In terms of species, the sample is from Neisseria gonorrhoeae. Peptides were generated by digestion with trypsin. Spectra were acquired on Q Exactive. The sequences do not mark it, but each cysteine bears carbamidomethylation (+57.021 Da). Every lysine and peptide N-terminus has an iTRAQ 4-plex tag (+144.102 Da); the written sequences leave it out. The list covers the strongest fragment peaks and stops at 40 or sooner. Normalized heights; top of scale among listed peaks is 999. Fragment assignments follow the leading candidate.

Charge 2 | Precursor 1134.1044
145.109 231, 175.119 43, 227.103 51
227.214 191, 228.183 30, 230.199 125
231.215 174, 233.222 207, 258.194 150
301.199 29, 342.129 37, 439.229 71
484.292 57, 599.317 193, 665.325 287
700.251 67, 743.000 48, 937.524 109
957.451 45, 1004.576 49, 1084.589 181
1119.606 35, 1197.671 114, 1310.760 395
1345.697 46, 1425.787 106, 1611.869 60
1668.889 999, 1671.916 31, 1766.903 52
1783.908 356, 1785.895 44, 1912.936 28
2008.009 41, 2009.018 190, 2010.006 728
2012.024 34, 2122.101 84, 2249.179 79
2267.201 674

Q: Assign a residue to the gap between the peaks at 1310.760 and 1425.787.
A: It works out to 115.027, which fits aspartate (D) (residue mass 115.027).

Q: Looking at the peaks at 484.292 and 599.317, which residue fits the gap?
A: gap=115.025; residue=asparagine (N) with deamidation; residue mass=115.027

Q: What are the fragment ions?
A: 175.12: y(1)+ +R; 439.23: y(3)+ +YT; 665.33: y(5)+ +PE; 937.52: y(6)+ +K; 1084.59: y(7)+ +F; 1197.67: y(8)+ +L; 1310.76: y(9)+ +L; 1425.79: y(10)+ +D; 1611.87: y(11)+ +W; 1668.89: y(12)+ +G; 1783.91: y(13)+ +N(+0.98); 1912.94: y(14)+ +E; 2010.01: y(15)+ +P; 258.19: b(1)+ +L; 484.29: b(3)+ +PE; 599.32: b(4)+ +N(+0.98); 957.45: b(7)+ +GWD; 1766.90: y(13)-NH3+; 230.20: a(1)+; 2267.20: precursor+; 227.10: int(PE); 342.13: int(PEN(+0.98)); 145.11: cleaved tag

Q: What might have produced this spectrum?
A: LPEN(+0.98)GWDLLFKPEYTR - high

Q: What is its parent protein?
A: Putrescine-binding periplasmic protein (ESCNG_210005, A0AB74EQN8), residues 185 to 200 (other genes whose proteins hold it: 3).